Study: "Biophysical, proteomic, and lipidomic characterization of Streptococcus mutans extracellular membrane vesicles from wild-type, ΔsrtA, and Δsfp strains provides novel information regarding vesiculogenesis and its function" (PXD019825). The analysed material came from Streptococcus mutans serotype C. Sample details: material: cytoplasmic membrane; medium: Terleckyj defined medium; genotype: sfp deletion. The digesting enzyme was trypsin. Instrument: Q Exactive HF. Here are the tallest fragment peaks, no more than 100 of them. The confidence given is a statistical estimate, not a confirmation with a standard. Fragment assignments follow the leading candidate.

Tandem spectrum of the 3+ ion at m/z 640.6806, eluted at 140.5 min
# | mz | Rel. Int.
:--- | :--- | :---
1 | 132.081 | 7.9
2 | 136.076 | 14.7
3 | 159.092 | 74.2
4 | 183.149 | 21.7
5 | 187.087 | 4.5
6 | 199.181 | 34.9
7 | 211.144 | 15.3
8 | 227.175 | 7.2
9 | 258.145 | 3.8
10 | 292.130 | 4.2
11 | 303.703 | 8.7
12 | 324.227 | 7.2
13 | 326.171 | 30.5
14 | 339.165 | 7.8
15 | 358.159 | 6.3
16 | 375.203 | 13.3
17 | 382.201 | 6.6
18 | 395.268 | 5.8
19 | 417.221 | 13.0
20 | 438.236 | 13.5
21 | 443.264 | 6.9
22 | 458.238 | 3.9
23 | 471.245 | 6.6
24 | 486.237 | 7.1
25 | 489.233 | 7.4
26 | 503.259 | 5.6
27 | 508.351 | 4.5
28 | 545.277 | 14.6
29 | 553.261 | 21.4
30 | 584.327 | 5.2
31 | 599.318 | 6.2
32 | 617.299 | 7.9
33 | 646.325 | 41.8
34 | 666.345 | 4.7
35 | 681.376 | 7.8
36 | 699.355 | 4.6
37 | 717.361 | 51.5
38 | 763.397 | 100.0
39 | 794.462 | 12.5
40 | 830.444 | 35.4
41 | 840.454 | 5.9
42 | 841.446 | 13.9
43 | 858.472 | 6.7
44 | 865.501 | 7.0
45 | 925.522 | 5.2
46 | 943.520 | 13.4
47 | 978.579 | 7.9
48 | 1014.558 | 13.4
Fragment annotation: 438.24 = y3, 553.26 = y4, 666.35 = y5, 763.40 = y6, 382.20 = y6^2, 503.26 = b4, 858.47 = b7, 258.15 = y2-NH3, 339.17 = b3-NH3, 486.24 = b4-NH3, 599.32 = b5-NH3, 840.45 = b7-H2O, 841.45 = b7-NH3, 324.23 = int. LPI, 326.17 = int. PID, 375.20 = int. LNF, 489.23 = int. PIDY, 136.08 = immonium Y, 159.09 = immonium W
Best candidate: QLNFLLEWLPIDYQK - 90%
Formula: C93H138N20O24 | Theoretical neutral mass: 1919.0193 Da | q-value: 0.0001 | Protein: Esterase family protein (IGS65_001445, A0AAX1K348) | Neutral mass: 1919.020 Da
Probably mixed in: LIDELPIIALLATQANGR (3+), giving 227.18 = b2, 417.22 = y4, 471.25 = b4, 545.28 = y5, 584.33 = b5, 646.33 = y6, 681.38 = b6, 717.36 = y7, 794.46 = b7, 830.44 = y8, 978.58 = b9